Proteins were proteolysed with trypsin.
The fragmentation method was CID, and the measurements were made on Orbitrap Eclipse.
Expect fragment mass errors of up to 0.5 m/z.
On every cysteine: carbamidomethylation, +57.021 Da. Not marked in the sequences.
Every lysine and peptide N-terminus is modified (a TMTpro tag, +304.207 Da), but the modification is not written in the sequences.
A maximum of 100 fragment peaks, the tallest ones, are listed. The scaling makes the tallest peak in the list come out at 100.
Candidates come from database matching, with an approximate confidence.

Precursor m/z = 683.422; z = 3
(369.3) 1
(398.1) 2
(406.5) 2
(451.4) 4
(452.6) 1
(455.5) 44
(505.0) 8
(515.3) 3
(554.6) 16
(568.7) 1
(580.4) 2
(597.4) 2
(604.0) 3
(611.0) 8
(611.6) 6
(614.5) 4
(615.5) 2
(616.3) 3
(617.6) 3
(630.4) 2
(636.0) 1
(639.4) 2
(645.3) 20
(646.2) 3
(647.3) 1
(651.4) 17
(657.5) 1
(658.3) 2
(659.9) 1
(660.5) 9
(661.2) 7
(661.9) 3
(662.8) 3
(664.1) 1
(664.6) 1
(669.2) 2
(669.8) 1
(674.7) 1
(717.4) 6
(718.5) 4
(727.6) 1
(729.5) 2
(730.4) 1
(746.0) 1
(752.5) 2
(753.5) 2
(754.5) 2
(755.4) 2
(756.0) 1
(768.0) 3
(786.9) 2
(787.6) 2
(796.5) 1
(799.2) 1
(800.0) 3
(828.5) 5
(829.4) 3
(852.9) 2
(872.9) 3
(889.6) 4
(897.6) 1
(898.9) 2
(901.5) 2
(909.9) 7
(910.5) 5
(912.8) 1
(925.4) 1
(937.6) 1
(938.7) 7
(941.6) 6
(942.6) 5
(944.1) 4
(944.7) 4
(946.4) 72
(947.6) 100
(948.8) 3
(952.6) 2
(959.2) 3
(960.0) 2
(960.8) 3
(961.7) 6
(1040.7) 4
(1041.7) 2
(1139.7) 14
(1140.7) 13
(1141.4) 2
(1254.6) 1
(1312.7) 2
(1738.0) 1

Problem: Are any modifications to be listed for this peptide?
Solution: None to report.

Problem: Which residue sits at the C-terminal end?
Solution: It is proline (P).

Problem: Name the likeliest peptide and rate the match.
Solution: KGDVVIVLTGWRP
Reliability: 0.99

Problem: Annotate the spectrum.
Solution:
455.5,b3++
505.0,b4++
515.3,y4+
554.6,b5++
611.0,b6++
616.3,y5+
645.3,b12+++
651.4,b7-H2O++
660.5,b7++
729.5,y6+
730.4,y6+ isotope
828.5,y7+
829.4,y7+ isotope
941.6,y8+
942.6,y8+ isotope
1040.7,y9+
1041.7,y9+ isotope
1139.7,y10+

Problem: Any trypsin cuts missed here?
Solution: 1, C-terminal to K1.

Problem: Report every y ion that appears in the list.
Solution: y4, y5, y6, y7, y8, y9 and y10.

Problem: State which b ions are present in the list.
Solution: b3, b4, b5, b6, b7 and b12.

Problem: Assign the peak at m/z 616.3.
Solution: m/z 616.3 is due to y5+, that is, the last 5 residues (TGWRP), charge 1+.